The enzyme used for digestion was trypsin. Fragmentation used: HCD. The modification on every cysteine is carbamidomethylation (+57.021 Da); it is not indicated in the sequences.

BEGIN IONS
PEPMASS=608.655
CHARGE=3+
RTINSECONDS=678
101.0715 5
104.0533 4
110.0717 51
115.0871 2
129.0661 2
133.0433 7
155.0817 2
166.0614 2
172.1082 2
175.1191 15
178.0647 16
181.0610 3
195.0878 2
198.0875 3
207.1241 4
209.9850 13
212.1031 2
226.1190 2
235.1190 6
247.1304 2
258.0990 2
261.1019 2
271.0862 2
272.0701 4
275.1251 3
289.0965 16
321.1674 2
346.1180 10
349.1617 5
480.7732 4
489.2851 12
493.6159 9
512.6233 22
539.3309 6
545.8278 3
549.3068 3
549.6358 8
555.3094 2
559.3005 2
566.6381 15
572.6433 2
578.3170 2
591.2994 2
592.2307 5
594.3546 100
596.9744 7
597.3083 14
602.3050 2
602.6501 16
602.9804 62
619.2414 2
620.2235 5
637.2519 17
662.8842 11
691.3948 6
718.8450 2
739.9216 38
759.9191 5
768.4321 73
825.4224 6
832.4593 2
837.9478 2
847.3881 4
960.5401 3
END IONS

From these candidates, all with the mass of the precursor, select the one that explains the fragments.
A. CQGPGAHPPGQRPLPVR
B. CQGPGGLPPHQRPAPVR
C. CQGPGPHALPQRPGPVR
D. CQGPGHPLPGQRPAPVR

D fits best. The b and y ions that match come to 9 for A, 12 for B, 10 for C and 15 for D.

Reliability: high, 99%
Peak assignments:
imm(Q) 101.07
imm(H) 110.07
a1 133.04
int GP 155.08
y1 175.12
int GH 195.09
int HP-CO 207.12
int GPG 212.10
int HP 235.12
a2 261.10
b2-H2O 271.09
b2-NH3 272.07
b2 289.10
b3 346.12
int GPGH 349.16
y9-NH3++ 480.77
y9++ 489.29
y14+++ 493.62
y15+++ 512.62
y5 539.33
y10++ 545.83
y16+++ 555.31
y11++ 594.35
prec-H2O+++ 602.65
prec-NH3+++ 602.98
b6-H2O 619.24
b6-NH3 620.22
b6 637.25
y12++ 662.88
y13++ 691.39
b14-NH3++ 718.85
y14++ 739.92
y15-NH3++ 759.92
y15++ 768.43
b16++ 825.42
y16++ 832.46
b8 847.39
y9-NH3 960.54